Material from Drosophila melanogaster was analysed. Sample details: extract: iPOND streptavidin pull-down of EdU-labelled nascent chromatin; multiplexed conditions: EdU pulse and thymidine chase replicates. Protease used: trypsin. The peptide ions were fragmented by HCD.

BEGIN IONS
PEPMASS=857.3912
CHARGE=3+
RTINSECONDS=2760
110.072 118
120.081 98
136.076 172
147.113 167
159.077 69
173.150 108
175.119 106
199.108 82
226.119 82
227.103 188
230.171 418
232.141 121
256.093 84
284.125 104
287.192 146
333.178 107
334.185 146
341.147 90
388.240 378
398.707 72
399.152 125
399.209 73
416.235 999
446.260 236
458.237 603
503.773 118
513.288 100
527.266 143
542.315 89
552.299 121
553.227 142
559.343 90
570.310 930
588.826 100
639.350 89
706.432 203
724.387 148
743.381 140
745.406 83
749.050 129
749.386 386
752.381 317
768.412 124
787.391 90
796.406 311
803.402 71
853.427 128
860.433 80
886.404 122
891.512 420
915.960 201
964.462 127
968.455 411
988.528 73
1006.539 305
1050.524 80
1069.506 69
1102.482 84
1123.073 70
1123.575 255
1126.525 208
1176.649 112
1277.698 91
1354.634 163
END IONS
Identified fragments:
m/z 175.12: y1 +R
m/z 232.14: y2 +G
m/z 458.24: y4 +PE
m/z 886.40: y10
m/z 1102.48: y12 +SE
m/z 399.21: b3 +NRQ
m/z 527.27: b4 +Q
m/z 752.38: b6 +PQ
m/z 964.46: b8 +PD
m/z 724.39: a6
m/z 120.08: imm F
Best match: NRQQPQPDQTAGFSEGGGAADPEGR (prob. 90%)
Modified residues: none
Elemental formula: C104H160N36O41
Monoisotopic mass: 2569.1542 Da
Share of listed intensity explained: 16%
Bond coverage: 9 of 24
Protein: ATPase family AAA domain-containing protein 3A homolog (bor, Q9VEX6)
Position in protein: 8-32
Residues whose order the peaks leave open: N1-Q3, P5-Q6, P7-D8, Q9-F13, S14-E15, G16-D21, P22-E23